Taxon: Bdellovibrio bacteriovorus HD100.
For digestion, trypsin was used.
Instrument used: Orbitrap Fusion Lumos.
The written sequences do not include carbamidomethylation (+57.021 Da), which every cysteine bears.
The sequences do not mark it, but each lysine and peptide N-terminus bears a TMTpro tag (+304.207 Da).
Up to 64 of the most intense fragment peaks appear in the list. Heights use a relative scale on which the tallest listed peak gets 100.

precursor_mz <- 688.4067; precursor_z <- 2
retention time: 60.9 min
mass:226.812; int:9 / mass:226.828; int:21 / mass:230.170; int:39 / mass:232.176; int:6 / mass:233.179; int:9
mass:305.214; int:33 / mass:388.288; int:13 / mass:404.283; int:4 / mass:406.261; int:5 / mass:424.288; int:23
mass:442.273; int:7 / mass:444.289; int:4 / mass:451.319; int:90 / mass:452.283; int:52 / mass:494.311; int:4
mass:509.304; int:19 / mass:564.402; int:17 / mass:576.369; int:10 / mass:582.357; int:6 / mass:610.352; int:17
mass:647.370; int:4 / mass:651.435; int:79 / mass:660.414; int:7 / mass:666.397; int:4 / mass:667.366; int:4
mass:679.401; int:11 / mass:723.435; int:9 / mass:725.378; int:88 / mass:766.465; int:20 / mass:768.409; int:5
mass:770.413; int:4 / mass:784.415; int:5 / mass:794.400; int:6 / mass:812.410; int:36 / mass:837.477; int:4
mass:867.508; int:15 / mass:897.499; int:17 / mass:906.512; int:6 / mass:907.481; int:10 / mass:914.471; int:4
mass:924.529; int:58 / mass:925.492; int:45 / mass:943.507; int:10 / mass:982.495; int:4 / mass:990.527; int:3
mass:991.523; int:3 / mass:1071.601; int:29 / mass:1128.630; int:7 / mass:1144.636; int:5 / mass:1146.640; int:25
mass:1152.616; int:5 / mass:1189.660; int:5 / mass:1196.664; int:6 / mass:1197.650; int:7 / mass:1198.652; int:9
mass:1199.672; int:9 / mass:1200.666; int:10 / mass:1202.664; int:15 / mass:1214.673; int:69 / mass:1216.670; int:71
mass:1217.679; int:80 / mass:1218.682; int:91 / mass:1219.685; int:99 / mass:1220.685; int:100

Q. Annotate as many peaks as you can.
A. 451.319 [y1], 564.402 [y2], 651.435 [y3], 766.465 [y4], 867.508 [y5], 924.529 [y6], 452.283 [b1], 509.304 [b2], 610.352 [b3], 725.378 [b4], 812.410 [b5], 925.492 [b6], 906.512 [y6-H2O], 794.400 [b5-H2O], 907.481 [b6-H2O], 424.288 [a1], 582.357 [a3], 784.415 [a5], 897.499 [a6], 679.401 [p-H2O++], 305.214 [cleaved tag]

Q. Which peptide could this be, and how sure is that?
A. FGTDSLK
Assignment confidence: 99%

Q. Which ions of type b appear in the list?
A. b1, b2, b3, b4, b5 and b6.